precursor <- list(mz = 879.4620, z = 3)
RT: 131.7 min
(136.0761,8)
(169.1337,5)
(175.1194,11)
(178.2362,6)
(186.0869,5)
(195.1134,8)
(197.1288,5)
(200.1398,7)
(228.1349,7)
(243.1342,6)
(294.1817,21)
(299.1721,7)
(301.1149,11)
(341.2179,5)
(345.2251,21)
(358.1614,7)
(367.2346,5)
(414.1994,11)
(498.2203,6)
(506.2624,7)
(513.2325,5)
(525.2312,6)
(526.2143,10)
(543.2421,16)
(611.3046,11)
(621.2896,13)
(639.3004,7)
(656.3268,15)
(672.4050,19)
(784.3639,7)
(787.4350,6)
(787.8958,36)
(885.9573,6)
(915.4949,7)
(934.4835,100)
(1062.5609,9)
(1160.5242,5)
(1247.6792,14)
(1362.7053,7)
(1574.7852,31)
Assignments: 169.1337 -> internal PV-CO; 175.1194 -> y(1)+; 186.0869 -> internal AN; 195.1134 -> internal PP; 197.1288 -> internal PV; 200.1398 -> internal NL-CO; 228.1349 -> internal NL; 243.1342 -> b(2)+; 294.1817 -> internal PPV; 299.1721 -> internal ANL; 301.1149 -> internal DAN; 341.2179 -> internal NLI; 345.2251 -> y(3)+; 358.1614 -> b(3)+; 414.1994 -> internal DANL; 506.2624 -> internal PPVPD; 513.2325 -> internal PDDK[+57.0215]; 525.2312 -> b(5)-H2O+; 526.2143 -> b(5)-NH3+; 543.2421 -> b(5)+; 621.2896 -> internal PPVPDD; 639.3004 -> b(6)-NH3+; 656.3268 -> b(6)+; 672.4050 -> y(6)+; 787.4350 -> y(7)+; 885.9573 -> y(15)++; 915.4949 -> y(8)+; 934.4835 -> y(16)++; 1062.5609 -> y(9)+; 1247.6792 -> y(10)+; 1362.7053 -> y(11)+
Candidate: IEDANLIPPVPDDK[+57.0215]FQDLVDAVR, likely, 75% / IEDANLIPPVPDD[+57.0215]KFQDLVDAVR, long shot, 10%
The peaks do not settle the modification site.
Protein: Thrombospondin-1 (THBS1, P07996)
Observed mass: 2635.364 Da

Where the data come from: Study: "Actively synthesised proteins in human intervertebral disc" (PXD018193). The analysed material came from Homo sapiens. Conditions of this sample: material: annulus fibrosus; clinical group: adolescent idiopathic scoliosis (young, non-degenerated); treatment: ex vivo explant culture with heavy arginine and lysine in hypoxia (1% oxygen); time: 7 days; medium: arginine- and lysine-free alpha-MEM with 10% dialysed FBS, Arg6 and Lys4. The proteins underwent trypsin digestion. Spectra from Orbitrap Fusion Lumos, fragmentation method HCD.